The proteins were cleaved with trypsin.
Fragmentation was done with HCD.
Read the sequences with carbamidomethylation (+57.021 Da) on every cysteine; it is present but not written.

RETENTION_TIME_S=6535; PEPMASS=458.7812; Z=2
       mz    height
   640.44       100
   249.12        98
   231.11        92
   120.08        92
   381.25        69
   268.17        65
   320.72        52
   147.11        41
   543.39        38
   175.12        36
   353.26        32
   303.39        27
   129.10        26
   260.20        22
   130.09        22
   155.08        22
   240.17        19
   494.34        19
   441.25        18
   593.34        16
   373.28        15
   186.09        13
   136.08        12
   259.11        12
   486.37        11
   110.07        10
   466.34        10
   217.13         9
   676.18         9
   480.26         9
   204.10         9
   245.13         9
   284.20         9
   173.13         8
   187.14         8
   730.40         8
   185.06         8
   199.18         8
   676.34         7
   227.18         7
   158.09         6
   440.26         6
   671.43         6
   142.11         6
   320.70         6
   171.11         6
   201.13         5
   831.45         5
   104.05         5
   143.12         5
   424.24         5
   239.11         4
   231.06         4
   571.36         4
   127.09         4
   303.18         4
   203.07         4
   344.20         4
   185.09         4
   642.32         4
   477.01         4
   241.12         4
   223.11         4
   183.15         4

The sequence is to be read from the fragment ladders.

The precursor appears at m/z 458.7812 with charge 2+; its neutral mass is 915.548 Da.

y ladder, read from the C-terminal end, beginning with water plus a proton (19.018):
y1 147.11: +128.09 = K
y2 260.20: +113.09 = L/I
y3 373.28: +113.08 = L/I
y4 486.37: +113.09 = L/I
y5 543.39: +57.02 = G
y6 640.44: +97.05 = P
Step from the final y ion to the whole peptide (MH+): 276.12 = a gap consistent with E + F

Partial sequence: (276.12 Da)PGLLLK. I and L are not distinguished.

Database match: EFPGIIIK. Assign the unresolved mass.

276.12 Da is EF, whose residues add up to 276.111.
Calculated mass 915.543 Da; observed 915.548 Da.

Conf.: high, 99%
Assigned peaks:
y1	147.11
y2	260.20
y3	373.28
y4	486.37
y5	543.39
y6	640.44
y6^2	320.72
y1-18	129.10
y1-17	130.09
b2-18	259.11
a2	249.12
internal PG-28	127.09
internal GI-28	143.12
internal PG	155.08
internal GI	171.11
internal II-28	199.18
internal FP-28	217.13
internal II	227.18
internal FP	245.13
internal PGI	268.17
internal GII	284.20
internal PGII	381.25
internal PGIII	494.34
immonium F	120.08